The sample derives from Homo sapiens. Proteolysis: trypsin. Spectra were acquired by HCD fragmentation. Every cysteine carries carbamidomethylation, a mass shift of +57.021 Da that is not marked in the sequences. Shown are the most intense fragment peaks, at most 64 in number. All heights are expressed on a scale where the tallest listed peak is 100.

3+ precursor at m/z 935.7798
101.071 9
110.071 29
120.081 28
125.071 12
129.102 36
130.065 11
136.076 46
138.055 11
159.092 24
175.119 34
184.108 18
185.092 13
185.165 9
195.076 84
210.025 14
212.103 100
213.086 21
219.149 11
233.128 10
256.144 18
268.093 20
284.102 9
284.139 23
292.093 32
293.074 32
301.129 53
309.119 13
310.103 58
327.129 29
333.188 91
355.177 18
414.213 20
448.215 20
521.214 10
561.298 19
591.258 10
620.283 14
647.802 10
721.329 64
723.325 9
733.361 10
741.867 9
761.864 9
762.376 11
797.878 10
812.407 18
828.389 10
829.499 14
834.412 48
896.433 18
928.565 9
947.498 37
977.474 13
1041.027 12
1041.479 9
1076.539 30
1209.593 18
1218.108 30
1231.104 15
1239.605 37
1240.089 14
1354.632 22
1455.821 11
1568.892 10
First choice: [Carbamyl]-NPDPWAKNLNEKDYELLCLDGTR isolated at M+1
How sure: 0.70
Alternatives: [Carbamyl]-N[Deamidated]PDPWAKNLNEKDYELLCLDGTR 0.20; other 0.10
The extra dalton could be deamidation or an isotope peak.
Organism: Homo sapiens
Annotated peaks for the leading candidate: y3 (333.188), y6 (721.329), y7 (834.412), imm Y (136.076), y10 (1239.605), y8 (947.498), y1 (175.119), y9 (1076.539), y20^2 (1218.108), imm W (159.092), y11 (1354.632), y4 (448.215), y5 (561.298), y20^3 (812.407), int PWA (355.177), y20-NH3^2 (1209.593), y17^2 (1041.027), y13-NH3^2 (797.878), y12^2 (741.867)